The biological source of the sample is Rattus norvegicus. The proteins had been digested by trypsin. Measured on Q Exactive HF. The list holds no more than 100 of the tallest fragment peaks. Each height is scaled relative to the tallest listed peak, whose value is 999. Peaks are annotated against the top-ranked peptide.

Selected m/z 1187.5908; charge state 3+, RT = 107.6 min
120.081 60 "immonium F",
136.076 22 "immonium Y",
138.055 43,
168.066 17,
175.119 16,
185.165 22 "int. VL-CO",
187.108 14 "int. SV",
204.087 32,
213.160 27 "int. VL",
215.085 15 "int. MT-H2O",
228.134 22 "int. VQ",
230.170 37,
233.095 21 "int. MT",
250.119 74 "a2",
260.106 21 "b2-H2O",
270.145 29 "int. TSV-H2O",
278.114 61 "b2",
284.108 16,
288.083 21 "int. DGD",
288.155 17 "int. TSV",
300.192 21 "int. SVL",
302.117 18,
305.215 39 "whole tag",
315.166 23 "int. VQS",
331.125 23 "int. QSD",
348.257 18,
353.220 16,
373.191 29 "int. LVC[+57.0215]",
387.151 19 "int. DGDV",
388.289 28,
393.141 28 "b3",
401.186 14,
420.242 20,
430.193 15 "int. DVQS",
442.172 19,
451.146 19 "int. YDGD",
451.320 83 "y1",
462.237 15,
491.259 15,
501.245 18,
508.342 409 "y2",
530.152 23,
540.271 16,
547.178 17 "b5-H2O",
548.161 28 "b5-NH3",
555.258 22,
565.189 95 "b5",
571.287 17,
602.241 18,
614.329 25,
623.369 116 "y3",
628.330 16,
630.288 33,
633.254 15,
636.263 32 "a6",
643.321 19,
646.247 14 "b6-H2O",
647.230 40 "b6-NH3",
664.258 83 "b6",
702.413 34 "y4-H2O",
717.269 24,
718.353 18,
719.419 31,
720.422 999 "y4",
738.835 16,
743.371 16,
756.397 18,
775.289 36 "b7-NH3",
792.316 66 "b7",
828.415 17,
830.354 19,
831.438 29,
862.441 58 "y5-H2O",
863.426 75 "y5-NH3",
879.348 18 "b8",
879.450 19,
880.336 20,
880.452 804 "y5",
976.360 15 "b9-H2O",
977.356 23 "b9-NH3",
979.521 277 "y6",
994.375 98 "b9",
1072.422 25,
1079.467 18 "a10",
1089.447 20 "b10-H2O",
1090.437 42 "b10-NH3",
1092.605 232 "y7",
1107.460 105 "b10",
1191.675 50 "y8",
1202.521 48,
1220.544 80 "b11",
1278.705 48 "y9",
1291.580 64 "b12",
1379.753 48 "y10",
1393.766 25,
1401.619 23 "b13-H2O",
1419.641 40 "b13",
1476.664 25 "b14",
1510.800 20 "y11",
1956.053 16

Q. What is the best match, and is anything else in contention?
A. NYDGDVQSDILAQGFGSLGLMTSVLVC[+57.0215]PDGK[+304.2071]
ID confidence: confident, 99%